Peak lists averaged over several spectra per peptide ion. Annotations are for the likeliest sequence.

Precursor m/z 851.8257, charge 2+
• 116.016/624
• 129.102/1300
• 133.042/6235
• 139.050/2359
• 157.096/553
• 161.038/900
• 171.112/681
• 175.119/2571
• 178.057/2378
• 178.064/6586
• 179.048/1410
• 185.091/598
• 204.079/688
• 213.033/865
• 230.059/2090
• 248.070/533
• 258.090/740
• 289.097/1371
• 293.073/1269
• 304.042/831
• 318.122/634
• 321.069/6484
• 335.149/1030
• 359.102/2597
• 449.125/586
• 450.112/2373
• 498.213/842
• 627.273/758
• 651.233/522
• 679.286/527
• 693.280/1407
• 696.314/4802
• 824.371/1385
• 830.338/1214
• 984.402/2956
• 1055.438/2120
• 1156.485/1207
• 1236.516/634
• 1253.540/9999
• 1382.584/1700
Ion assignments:
133.04  a1
175.12  y1
289.10  internal-C(cam)Q
293.07  a2
321.07  b2
450.11  b3
498.21  y3
627.27  y10^2
679.29  y5-NH3
696.31  y5
824.37  y6
984.40  y7
1055.44  y8
1156.49  y9
1236.52  y10-NH3
1253.54  y10
1382.58  y11
Interpretation: C(cam)C(cam)EPTAC(cam)QPTC(cam)YR, probability 0.98
Chemical formula: C66H103N21O24S4
Calculated mass: 1701.6368 Da
From protein: Keratin-associated protein 11-1 (KRTAP11-1, Q8IUC1)

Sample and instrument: Derived from Homo sapiens. Fragmentation = HCD.